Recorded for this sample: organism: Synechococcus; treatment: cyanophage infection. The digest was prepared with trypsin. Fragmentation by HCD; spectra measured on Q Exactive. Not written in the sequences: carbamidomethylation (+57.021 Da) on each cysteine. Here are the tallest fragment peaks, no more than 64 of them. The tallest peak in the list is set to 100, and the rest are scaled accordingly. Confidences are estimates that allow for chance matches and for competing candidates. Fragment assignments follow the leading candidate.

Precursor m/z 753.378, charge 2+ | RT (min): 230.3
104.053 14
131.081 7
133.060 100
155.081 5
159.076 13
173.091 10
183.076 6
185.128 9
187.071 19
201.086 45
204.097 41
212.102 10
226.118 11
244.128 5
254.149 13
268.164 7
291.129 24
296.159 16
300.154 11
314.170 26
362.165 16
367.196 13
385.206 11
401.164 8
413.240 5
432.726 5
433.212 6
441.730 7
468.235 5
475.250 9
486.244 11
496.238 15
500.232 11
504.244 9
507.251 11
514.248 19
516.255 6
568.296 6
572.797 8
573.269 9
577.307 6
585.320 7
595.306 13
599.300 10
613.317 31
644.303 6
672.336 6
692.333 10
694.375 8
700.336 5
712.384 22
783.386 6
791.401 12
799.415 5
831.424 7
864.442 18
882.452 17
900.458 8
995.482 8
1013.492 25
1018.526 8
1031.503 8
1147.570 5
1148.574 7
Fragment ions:
104.053 → immonium M
131.081 → int AS-28
133.060 → y1
159.076 → int AS
173.091 → a2
183.076 → b2-18
185.128 → int AI
187.071 → y2-17
201.086 → b2
204.097 → y2
291.129 → y3
296.159 → b3-18
300.154 → int AEV
314.170 → b3
362.165 → y4
367.196 → b4-18
385.206 → b4
413.240 → int IAEV
433.212 → int STML
475.250 → y5
496.238 → b5-18
514.248 → b5
585.320 → a6
595.306 → b6-18
613.317 → b6
694.375 → b7-18
712.384 → b7
799.415 → b8
882.452 → b9-18
900.458 → b9
1013.492 → b10-18
1031.503 → b10
Assignment: EAIAEVVSTMLASAN
How sure: firm
Mods: none | Monoisotopic mass: 1504.7443 Da | Explained intensity: 69% | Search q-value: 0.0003 | Observed mass: 1504.741 Da